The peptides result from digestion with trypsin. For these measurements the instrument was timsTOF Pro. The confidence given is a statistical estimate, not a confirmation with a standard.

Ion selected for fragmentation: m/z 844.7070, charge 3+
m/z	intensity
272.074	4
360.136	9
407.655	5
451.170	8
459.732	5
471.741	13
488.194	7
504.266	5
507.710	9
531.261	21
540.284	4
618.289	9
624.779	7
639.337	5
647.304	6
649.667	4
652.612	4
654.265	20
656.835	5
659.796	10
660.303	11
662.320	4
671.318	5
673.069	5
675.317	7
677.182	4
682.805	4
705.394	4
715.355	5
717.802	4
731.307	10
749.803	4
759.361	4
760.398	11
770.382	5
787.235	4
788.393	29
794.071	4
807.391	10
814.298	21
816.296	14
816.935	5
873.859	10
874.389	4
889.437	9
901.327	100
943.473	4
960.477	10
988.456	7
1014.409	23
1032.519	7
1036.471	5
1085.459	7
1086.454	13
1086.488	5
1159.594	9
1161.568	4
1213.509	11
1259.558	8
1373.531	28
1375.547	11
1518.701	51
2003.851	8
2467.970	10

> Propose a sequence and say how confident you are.
1. VTC(cam)GLSGITAAQC(cam)QAISC(cam)C(cam)FDGR, secure, 99%

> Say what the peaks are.
  360.136 AQC(cam) internal
  407.655 y6++
  451.170 y7++
  488.194 AQC(cam)Q internal
  507.710 y8++
  531.261 b5
  618.289 b6
  654.265 y5
  675.317 b7
  760.398 a8
  770.382 b8-H2O
  788.393 b8
  814.298 y6
  889.437 b9
  901.327 y7
  960.477 b10
  1014.409 y8
  1085.459 y9
  1086.488 y20++
  1159.594 b12
  1213.509 y10
  1373.531 y11
  1518.701 b15